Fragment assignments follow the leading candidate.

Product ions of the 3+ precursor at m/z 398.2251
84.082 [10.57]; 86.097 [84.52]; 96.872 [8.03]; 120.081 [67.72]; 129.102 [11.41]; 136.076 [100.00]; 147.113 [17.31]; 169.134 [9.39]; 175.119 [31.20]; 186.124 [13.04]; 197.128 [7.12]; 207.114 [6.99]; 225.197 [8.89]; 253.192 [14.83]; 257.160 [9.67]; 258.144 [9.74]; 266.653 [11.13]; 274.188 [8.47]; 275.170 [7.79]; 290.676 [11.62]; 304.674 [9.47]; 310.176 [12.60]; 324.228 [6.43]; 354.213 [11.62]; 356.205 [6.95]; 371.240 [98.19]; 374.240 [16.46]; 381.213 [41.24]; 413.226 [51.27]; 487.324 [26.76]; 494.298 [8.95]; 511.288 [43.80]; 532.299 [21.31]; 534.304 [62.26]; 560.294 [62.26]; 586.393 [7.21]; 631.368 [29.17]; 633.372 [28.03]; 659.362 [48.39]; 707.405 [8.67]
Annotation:
| m/z | ion |
|---|---|
| 175.119 | y1 |
| 274.188 | y2 |
| 371.240 | y3 |
| 186.124 | y3++ |
| 534.304 | y4 |
| 633.372 | y5 |
| 356.205 | b3 |
| 413.226 | b4 |
| 207.114 | b4++ |
| 560.294 | b5 |
| 659.362 | b6 |
| 257.160 | y2-NH3 |
| 354.213 | y3-NH3 |
| 532.299 | a5 |
| 631.368 | a6 |
| 169.134 | PV-CO internal |
| 197.128 | PV internal |
| 120.081 | F immonium |
| 136.076 | Y immonium |
Suggested sequence: RAQGFVYPVR
Match confidence: 99%
PTMs: none
Chemical formula: C55H85N17O13
Precursor error: +1.8 ppm
Backbone bonds with an ion: 7 of 9
Measured neutral mass: 1191.653 Da

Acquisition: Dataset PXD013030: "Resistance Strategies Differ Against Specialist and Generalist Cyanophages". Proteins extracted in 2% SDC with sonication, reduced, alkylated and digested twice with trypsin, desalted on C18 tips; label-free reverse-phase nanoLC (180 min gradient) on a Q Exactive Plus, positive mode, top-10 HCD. The digesting enzyme was trypsin. Frag. method: HCD.